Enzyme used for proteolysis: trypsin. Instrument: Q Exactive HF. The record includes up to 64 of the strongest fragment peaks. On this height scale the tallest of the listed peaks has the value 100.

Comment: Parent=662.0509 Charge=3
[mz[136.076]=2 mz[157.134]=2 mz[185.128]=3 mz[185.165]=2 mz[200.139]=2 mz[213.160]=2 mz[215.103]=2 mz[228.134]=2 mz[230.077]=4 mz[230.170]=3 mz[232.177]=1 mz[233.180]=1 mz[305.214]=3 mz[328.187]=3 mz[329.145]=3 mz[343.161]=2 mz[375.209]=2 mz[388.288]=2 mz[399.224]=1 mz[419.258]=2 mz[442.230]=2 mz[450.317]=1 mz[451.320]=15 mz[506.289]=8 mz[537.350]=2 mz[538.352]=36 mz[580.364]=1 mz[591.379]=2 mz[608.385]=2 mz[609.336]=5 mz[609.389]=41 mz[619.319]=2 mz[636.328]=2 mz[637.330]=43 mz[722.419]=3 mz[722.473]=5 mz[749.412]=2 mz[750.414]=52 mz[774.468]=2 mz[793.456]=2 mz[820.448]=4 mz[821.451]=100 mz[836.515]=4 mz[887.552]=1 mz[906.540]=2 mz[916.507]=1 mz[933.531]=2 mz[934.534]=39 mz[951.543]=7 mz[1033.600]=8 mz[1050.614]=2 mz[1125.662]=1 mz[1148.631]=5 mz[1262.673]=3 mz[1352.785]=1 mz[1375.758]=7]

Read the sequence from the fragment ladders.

For precursor m/z 662.0509 and charge 3+: neutral mass 1983.131 Da.

Starting from water plus a proton (19.018), the y series reads from the C-terminus:
y1 451.320: +432.302 = K(+304.21)
y2 538.352: +87.032 = S
y3 609.389: +71.037 = A
y4 722.473: +113.084 = L/I
y5 836.515: +114.042 = N
y6 951.543: +115.028 = D
y7 1050.614: +99.071 = V
Intact peptide (MH+) less the final y ion: 933.52 = a gap that this step does not resolve

b-ion ladder, read starting at the N-terminus, from a single proton (1.007):
b1 419.258: +418.251 = N with the terminal +304.21
b2 506.289: +87.031 = S
b3 637.330: +131.041 = M
b4 750.414: +113.084 = L/I
b5 821.451: +71.037 = A
b6 934.534: +113.083 = L/I
b7 1033.600: +99.066 = V
b8 1148.631: +115.031 = D
b9 1262.673: +114.042 = N
b10 1375.758: +113.085 = L/I
Gap from the last b ion to MH+ - H2O: 590.37 = a gap that this step does not resolve

The matched sequence, (+304.21)-NSMIALVDNLASK(+304.21), has a theoretical mass of 1983.132 Da. These steps cannot tell L from I.

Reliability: high, 99%
Interpreted peaks: {"b5": 821.451, "b4": 750.414, "b3": 637.330, "y3": 609.389, "b6": 934.534, "y2": 538.352, "y1": 451.320, "b7": 1033.600, "b2": 506.289, "b10": 1375.758, "y6": 951.543, "a3": 609.336, "b8": 1148.631, "y4": 722.473, "y5": 836.515, "internal DN": 230.077, "b9": 1262.673, "internal IA": 185.128, "a4": 722.419, "internal VDN": 329.145, "intact tag": 305.214, "internal LVD": 328.187, "internal IA-CO": 157.134, "y3-H2O": 591.379, "y7": 1050.614, "a5": 793.456, "y6-H2O": 933.531, "internal DNL": 343.161, "internal LV-CO": 185.165, "internal NL-CO": 200.139, "internal LV": 213.160, "internal LVDN": 442.230, "b1": 419.258, "internal VD": 215.103, "a6": 906.540, "b3-H2O": 619.319, "internal NL": 228.134, "internal ALVD": 399.224}